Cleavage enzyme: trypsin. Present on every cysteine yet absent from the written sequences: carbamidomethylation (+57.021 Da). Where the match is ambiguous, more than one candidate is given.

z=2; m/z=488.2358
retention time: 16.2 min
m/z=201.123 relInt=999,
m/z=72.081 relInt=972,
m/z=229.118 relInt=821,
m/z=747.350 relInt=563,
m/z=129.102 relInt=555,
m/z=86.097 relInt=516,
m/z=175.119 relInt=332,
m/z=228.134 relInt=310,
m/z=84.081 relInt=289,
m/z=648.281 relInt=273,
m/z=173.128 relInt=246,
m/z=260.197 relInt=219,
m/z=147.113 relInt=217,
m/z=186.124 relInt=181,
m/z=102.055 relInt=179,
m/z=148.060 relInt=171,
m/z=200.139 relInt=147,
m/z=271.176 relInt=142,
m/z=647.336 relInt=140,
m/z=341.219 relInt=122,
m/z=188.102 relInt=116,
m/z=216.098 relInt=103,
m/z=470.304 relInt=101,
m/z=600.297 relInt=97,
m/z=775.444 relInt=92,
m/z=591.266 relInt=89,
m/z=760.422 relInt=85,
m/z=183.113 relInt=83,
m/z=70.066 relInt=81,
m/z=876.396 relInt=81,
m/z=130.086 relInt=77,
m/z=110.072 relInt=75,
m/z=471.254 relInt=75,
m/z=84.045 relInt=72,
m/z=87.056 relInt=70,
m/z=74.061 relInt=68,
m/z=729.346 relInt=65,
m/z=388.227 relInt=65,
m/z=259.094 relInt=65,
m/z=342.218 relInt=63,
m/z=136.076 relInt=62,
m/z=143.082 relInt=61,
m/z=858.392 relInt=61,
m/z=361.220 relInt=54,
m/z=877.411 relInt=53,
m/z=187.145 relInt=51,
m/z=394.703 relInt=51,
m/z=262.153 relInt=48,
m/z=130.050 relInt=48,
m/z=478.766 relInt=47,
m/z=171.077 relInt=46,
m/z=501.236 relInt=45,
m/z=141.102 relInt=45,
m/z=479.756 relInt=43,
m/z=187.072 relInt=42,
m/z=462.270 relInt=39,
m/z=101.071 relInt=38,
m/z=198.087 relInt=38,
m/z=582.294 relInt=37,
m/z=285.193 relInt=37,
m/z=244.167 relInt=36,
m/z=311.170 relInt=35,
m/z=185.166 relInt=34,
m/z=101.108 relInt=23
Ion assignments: 148.06 y1, 591.27 y5, 648.28 y6, 747.35 y7, 876.40 y8, 229.12 b2, 130.05 y1-H2O, 259.09 y2-H2O, 729.35 y7-H2O, 858.39 y8-H2O, 201.12 a2, 186.12 internal-GK, 187.07 internal-GE, 285.19 internal-VGK, 72.08 imm(V), 84.05 imm(E-H2O), 84.08 imm(K-NH3), 101.11 imm(K), 102.06 imm(E)
Peptide: VEVGKGEEE
Est. probability: 99%
Chemical formula: C40H66N10O18
Share of listed intensity explained: 50%
Bond coverage: 5 of 8
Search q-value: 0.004
Order not shown by the fragments: K5-E8